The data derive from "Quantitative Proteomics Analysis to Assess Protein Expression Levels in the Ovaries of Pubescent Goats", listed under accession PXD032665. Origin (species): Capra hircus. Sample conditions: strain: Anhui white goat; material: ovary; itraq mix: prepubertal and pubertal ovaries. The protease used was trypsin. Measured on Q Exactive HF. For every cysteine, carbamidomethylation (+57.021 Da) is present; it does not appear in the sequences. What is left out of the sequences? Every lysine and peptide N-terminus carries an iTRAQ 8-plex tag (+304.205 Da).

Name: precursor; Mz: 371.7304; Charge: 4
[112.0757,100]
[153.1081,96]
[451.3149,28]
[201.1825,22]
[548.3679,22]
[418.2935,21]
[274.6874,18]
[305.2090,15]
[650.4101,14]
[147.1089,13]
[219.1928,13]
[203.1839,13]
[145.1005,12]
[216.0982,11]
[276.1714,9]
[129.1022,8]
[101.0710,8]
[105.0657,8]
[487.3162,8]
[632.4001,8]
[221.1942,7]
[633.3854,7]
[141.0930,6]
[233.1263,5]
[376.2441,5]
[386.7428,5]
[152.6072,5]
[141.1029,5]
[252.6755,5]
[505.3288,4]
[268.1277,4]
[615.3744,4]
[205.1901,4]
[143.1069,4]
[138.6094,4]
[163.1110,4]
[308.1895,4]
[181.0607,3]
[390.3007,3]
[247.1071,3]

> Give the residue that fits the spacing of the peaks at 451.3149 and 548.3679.
Gap of 97.0530 observed, consistent with residue mass 97.0528 for proline (P).

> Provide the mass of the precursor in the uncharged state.
Using (m/z − 1.00728) × 4, the mass is 1482.892 Da.

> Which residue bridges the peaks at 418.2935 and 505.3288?
The two peaks differ by 87.0353; this matches serine (S), residue mass 87.0320.

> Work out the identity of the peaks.
Q immonium: 101.0710
y2++: 274.6874
intact tag: 305.2090
a1: 390.3007
b1: 418.2935
y1: 451.3149
b2-H2O: 487.3162
b2: 505.3288
y2: 548.3679
b3-H2O: 615.3744
b3: 633.3854

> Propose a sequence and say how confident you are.
LSQRFPK
ID confidence: 0.90